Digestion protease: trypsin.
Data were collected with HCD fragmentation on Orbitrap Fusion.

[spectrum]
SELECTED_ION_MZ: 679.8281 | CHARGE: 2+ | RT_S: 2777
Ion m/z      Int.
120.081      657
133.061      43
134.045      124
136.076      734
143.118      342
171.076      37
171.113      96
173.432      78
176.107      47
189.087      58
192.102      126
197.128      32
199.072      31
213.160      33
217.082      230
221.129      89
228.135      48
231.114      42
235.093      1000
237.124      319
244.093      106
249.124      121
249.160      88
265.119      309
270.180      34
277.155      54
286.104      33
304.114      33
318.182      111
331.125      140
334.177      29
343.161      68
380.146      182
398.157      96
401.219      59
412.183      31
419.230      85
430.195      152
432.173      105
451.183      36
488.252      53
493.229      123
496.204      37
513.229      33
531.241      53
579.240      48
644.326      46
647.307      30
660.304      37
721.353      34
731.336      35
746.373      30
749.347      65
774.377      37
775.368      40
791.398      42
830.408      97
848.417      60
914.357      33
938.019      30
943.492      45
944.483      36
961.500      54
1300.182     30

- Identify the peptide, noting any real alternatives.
    GLFTSDQVLYTD | 99%

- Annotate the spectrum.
  235.093	y2
136.076	imm(Y)
120.081	imm(F)
143.118	a2
237.124	internal YT-CO
265.119	internal YT
217.082	y2-H2O
380.146	y3-H2O
430.195	internal SDQV
331.125	internal SDQ
134.045	y1
493.229	y4-H2O
249.124	internal FT
318.182	b3
244.093	internal DQ
432.173	internal TSDQ
830.408	b8-H2O
171.113	b2
398.157	y3
221.129	internal FT-CO
249.160	internal LY-CO
419.230	b4
343.161	internal DQV
749.347	b7
848.417	b8
401.219	b4-H2O
189.087	internal TS
277.155	internal LY
961.500	b9
488.252	b5-H2O
228.135	internal QV
943.492	b9-H2O
231.114	internal FT-H2O
171.076	internal TS-H2O
451.183	internal FTSD
944.483	b9-NH3
731.336	b7-H2O
721.353	a7
213.160	internal VL
286.104	internal TSD-H2O
304.114	internal TSD

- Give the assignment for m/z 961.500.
  Peak m/z 961.500 -> b9: the first 9 residues (GLFTSDQVL), charge 1+.